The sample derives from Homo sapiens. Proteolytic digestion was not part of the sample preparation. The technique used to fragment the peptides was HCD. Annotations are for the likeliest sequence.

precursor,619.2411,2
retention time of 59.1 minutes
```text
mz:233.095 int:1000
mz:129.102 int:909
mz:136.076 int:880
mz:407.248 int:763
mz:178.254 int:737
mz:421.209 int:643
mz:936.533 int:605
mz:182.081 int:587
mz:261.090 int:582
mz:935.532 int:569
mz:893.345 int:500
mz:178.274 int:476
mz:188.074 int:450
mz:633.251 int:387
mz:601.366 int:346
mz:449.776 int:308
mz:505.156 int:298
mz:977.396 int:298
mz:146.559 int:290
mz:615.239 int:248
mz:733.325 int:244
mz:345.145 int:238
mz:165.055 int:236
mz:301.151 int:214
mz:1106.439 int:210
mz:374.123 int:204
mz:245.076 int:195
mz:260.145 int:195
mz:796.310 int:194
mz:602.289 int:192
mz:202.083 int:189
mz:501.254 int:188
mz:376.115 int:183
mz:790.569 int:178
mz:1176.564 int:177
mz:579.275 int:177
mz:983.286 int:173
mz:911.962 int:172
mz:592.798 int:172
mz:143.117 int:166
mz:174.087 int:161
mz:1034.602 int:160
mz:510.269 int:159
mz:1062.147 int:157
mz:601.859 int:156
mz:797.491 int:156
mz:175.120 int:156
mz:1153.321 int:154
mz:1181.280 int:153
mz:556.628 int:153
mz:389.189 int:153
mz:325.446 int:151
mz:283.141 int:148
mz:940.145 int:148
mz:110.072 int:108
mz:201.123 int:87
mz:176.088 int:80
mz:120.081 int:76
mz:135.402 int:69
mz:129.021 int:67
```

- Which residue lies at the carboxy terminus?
  It is tyrosine (Y).

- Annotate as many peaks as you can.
  136.076 immonium Y
182.081 y1
233.095 a2
261.090 b2
345.145 y2
374.123 int. EDE
376.115 b3
389.189 int. EMK
421.209 int. KEY
505.156 b4
602.289 y4
733.325 y5
893.345 b7
977.396 y7
1106.439 y8

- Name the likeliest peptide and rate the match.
    MEDEMKEYY, probability 99%

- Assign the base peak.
  m/z 233.095, ion a2, the first 2 residues (ME), charge 1+, minus CO.

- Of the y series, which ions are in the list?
  y1, y2, y4, y5, y7 and y8.

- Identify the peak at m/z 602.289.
  The ion observed at m/z 602.289 is y4. It represents the last 4 residues (KEYY), charge 1+.

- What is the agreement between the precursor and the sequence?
  Calculated m/z: 619.2412; error: -0.2 ppm.